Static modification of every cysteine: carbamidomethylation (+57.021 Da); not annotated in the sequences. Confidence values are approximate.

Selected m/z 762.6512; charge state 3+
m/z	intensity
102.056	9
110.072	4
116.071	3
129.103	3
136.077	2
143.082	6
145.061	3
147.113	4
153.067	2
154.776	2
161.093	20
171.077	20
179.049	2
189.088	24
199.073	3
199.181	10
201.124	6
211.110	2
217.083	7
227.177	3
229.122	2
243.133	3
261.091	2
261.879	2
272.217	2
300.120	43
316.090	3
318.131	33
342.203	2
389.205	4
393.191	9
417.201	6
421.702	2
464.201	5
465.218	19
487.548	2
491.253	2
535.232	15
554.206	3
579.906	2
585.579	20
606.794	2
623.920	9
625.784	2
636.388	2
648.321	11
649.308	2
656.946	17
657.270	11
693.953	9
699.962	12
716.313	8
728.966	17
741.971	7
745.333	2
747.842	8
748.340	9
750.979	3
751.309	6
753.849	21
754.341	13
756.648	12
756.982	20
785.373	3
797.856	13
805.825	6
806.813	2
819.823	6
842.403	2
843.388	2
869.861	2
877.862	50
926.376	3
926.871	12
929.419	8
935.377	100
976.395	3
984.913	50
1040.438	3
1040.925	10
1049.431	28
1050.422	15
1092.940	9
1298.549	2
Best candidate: TSEVN[Deamidated]CYRCGESGHLAREC - almost certain
Bond coverage: 14 of 18 | Protein match: CCHC-type zinc finger nucleic acid binding protein (CNBP, P62633) | Protein's organism: Homo sapiens | Neutral mass: 2284.932 Da
Assignments: 102.056 -> E immonium; 110.072 -> H immonium; 136.077 -> Y immonium; 145.061 -> int SG; 161.093 -> a2; 171.077 -> b2-H2O; 179.049 -> y1; 189.088 -> b2; 199.073 -> int SE-H2O; 217.083 -> int SE; 300.120 -> b3-H2O; 318.131 -> b3; 389.205 -> a4; 393.191 -> y6^2; 417.201 -> b4; 421.702 -> y7^2; 464.201 -> y3; 465.218 -> y8^2; 535.232 -> y4; 648.321 -> y5; 656.946 -> y16^3; 699.962 -> y17^3; 716.313 -> y12^2; 728.966 -> y18^3; 756.648 -> precursor-H2O^3; 756.982 -> precursor-NH3^3; 785.373 -> y6; 797.856 -> y13^2; 819.823 -> b14^2; 842.403 -> y7; 877.862 -> y14^2; 926.376 -> y15-H2O^2; 926.871 -> y15-NH3^2; 929.419 -> y8; 935.377 -> y15^2; 976.395 -> y16-NH3^2; 984.913 -> y16^2; 1040.925 -> y17-NH3^2; 1049.431 -> y17^2; 1092.940 -> y18^2

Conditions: The sample comes from Homo sapiens. The sample: material: colorectal tissue, microdissected cells (FFPE); clinical group: adenoma. Fragmentation technique: HCD.